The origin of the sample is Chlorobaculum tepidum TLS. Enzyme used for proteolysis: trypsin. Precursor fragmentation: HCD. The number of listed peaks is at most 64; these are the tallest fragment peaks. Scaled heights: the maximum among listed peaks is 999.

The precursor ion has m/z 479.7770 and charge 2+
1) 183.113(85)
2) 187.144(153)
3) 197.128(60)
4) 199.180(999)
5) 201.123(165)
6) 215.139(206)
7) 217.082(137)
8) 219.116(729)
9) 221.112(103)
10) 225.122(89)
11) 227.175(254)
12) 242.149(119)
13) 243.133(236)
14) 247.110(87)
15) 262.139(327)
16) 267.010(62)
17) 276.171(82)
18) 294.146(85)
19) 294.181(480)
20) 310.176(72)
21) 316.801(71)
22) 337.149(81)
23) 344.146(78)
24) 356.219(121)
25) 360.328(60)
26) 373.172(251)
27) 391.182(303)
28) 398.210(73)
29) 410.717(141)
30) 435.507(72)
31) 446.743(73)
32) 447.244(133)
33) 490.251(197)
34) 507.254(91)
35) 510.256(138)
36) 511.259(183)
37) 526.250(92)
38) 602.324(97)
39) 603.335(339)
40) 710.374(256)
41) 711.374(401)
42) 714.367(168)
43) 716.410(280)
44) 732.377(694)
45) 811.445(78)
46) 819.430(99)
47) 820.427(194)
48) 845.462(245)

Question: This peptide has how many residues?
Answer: 8 residues long.

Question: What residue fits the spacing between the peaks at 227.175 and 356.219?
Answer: Gap: 129.044 | Match: glutamate (E) | Residue mass: 129.043

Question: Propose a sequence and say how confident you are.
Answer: IIELVEDK
Confidence: 99%

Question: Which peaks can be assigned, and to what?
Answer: 199.180: a2 | 215.139: internal IE-CO | 225.122: internal IE-H2O | 227.175: b2 | 243.133: internal IE | 262.139: y2 | 344.146: internal VED | 356.219: b3 | 373.172: y3-H2O | 391.182: y3 | 490.251: y4 | 603.335: y5 | 714.367: y6-H2O | 732.377: y6 | 845.462: y7

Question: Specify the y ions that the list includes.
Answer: y2, y3, y4, y5, y6 and y7.

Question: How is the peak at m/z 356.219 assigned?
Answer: The ion b3 accounts for m/z 356.219: the first 3 residues (IIE), charge 1+.